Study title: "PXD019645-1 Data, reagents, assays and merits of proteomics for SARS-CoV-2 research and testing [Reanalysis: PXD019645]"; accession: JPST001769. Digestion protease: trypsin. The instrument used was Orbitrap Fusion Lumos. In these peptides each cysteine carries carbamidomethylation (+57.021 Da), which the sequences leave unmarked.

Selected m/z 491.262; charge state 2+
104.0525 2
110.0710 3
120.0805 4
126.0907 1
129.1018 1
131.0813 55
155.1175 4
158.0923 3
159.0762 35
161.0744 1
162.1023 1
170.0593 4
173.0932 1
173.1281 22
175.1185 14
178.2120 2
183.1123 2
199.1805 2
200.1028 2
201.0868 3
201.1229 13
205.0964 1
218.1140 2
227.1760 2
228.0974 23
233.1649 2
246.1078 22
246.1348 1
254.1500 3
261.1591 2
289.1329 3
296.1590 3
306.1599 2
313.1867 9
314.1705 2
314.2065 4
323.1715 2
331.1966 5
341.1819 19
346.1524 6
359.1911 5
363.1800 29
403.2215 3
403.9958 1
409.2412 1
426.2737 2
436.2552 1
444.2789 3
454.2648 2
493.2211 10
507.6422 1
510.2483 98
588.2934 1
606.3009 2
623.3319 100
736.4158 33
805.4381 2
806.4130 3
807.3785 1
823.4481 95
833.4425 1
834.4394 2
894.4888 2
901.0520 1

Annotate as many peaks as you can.
M immonium	104.05
F immonium	120.08
a2	131.08
y1-NH3	158.09
b2	159.08
int SL-CO	173.13
y1	175.12
int SL-H2O	183.11
int LL-CO	199.18
int SL	201.12
int FG	205.10
a3	218.11
int LL	227.18
b3-H2O	228.10
int LF-CO	233.16
b3	246.11
int LF	261.16
y2-NH3	289.13
y2	306.16
int SLL	314.21
a4	331.20
b4-H2O	341.18
y3-NH3	346.15
b4	359.19
y3	363.18
y7-H2O²⁺	403.22
b5-H2O	454.26
y4-NH3	493.22
y4	510.25
y5-NH3	606.30
y5	623.33
y6	736.42
y7-H2O	805.44
y7	823.45
y8	894.49

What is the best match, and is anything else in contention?
SASLLFGMR - 99%

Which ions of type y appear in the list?
y1, y2, y3, y4, y5, y6, y7 and y8.